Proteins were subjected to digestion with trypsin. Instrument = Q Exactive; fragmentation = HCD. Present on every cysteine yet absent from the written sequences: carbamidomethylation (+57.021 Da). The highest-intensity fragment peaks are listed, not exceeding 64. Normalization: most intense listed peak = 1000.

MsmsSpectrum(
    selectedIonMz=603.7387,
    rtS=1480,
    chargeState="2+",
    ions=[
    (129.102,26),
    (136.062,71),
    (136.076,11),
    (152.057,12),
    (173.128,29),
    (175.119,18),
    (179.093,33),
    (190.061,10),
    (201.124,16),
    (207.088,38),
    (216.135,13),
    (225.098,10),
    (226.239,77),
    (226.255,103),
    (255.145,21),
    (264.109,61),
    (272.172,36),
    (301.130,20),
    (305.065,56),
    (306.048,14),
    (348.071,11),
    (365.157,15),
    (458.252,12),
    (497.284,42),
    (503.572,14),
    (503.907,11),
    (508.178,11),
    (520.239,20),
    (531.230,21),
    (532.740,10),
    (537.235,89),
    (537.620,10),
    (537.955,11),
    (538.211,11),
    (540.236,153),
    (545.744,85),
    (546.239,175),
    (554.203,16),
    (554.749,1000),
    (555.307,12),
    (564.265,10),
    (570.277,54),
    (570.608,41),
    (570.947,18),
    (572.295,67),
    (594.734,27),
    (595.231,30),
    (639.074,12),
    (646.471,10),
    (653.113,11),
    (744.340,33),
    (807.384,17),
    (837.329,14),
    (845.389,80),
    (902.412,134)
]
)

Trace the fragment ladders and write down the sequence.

The precursor ion (m/z 603.7387, charge 2+) has a neutral mass of 1205.463 Da.

y series | from C-terminus | start H2O + H+ (19.018):
y1 175.119: +156.101 = R
y2 272.172: +97.053 = P
y3 458.252: +186.080 = W
y4 572.295: +114.043 = N
y6 744.340: +172.045 = a gap, perhaps D + G
y7 845.389: +101.049 = T
y8 902.412: +57.023 = G
Last y ion to whole peptide (MH+): 304.06 = unidentified residues

The steps fix (304.06 Da)GT(172.045 Da)NWPR, where a mass stands for residues that they leave open.

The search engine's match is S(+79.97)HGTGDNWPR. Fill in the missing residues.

304.06 = S(+79.97)H (calculated 304.057)
172.045 = GD (calculated 172.048)
The whole peptide comes to 1205.462 Da, against 1205.463 measured.

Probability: 99%
Peak annotations:
* 175.119 = y1+
* 207.088 = b2-H3PO4+
* 255.145 = y2-NH3+
* 264.109 = b3-H3PO4+
* 272.172 = y2+
* 301.130 = internal NW
* 305.065 = b2+
* 365.157 = b4-H3PO4+
* 458.252 = y3+
* 520.239 = y9++
* 554.749 = precursor-H3PO4++
* 572.295 = y4+
* 594.734 = precursor-H2O++
* 595.231 = precursor-H2O++ iso1
* 744.340 = y6+
* 837.329 = b8-H3PO4+
* 845.389 = y7+
* 902.412 = y8+